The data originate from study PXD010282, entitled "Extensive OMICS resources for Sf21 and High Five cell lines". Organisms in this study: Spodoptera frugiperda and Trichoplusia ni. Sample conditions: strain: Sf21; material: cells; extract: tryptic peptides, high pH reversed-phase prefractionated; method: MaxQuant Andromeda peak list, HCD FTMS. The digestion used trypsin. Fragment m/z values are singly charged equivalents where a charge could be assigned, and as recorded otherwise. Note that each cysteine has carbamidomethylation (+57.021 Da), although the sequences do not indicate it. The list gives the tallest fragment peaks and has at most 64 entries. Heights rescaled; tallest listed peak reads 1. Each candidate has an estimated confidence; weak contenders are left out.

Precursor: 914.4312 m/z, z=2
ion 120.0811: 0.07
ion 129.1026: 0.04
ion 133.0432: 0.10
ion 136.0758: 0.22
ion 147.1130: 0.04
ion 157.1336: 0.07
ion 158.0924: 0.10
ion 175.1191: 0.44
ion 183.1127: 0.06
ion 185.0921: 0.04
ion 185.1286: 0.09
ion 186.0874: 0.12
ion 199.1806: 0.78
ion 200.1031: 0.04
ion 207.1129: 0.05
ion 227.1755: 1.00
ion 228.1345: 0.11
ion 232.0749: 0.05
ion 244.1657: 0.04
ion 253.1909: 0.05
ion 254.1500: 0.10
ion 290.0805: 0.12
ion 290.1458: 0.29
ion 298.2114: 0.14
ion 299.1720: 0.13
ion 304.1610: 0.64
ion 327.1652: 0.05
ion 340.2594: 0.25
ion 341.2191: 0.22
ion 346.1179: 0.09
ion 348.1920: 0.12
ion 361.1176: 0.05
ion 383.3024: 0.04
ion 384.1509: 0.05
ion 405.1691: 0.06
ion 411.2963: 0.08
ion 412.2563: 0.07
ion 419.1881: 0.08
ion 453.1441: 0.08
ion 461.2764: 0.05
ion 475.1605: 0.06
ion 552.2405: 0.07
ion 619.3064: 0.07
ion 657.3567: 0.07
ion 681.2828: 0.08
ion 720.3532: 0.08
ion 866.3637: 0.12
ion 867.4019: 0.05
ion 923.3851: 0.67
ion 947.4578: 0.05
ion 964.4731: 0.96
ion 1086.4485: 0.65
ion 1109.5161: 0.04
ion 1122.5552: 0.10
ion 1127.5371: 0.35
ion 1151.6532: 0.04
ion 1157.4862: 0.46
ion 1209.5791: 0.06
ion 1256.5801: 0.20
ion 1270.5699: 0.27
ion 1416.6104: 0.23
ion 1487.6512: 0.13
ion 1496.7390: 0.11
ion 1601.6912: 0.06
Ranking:
1. ILNACEYPFTTVDER (prob. 99%)
Theoretical neutral mass: 1826.8509 Da | Precursor mass error: -1.7 ppm | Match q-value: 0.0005 | Neutral mass: 1826.848 Da
Labelled peaks:
120.0811  Imm-F
133.0432  Imm-C(cam)
136.0758  Imm-Y
158.0924  y1-NH3
175.1191  y1
186.0874  NA internal
199.1806  a2
227.1755  b2
228.1345  LN internal
232.0749  AC internal
290.0805  CE internal
299.1720  LNA internal
304.1610  y2
341.2191  b3
346.1179  NAC internal
361.1176  ACE internal
412.2563  b4
419.1881  y3
453.1441  CEY internal
475.1605  NACE internal
619.3064  y5
720.3532  y6
964.4731  y8
1127.5371  y9
1256.5801  y10
1416.6104  y11
1487.6512  y12
1601.6912  y13